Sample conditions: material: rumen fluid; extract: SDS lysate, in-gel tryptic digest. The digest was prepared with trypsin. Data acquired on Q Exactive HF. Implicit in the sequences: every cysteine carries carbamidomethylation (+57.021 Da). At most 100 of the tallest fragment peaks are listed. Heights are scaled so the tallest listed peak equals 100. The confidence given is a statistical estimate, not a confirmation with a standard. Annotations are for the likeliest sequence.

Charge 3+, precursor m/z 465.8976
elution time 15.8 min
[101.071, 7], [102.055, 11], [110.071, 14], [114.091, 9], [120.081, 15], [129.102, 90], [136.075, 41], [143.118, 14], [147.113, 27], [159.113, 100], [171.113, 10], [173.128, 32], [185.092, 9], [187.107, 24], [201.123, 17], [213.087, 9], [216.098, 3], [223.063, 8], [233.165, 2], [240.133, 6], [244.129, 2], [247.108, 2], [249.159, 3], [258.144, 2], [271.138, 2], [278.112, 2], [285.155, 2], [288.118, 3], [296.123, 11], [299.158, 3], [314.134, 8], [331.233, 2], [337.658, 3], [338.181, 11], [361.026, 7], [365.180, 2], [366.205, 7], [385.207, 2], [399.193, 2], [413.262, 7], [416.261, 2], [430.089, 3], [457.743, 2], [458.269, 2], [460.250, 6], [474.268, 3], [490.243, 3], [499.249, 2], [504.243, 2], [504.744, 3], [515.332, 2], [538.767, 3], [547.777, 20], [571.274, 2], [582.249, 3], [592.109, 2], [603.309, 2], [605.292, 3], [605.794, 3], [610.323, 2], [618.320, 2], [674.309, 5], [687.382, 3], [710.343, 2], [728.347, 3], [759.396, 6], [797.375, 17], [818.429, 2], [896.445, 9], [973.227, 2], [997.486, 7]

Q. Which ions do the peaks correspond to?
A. 338.18: y2 +YR; 582.25: y4 +DE; 710.34: y5 +K; 797.38: y6 +S; 896.45: y7 +V; 997.49: y8 +T; 499.25: y8^2+; 547.78: y9^2+ +P; 605.29: y10^2+ +D; 187.11: b2 +SV; 490.24: y8-18^2+; 538.77: y9-18^2+; 159.11: a2; 296.12: int(DPT-18); 314.13: int(DPT); 385.21: int(PTVS); 102.06: immonium E; 136.08: immonium Y; 605.79: y10^2+ iso1

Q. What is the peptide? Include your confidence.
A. SVDPTVSKDEYR (0.99)

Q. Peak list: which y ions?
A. y2, y4, y5, y6, y7, y8, y9 and y10.

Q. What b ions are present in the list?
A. b2.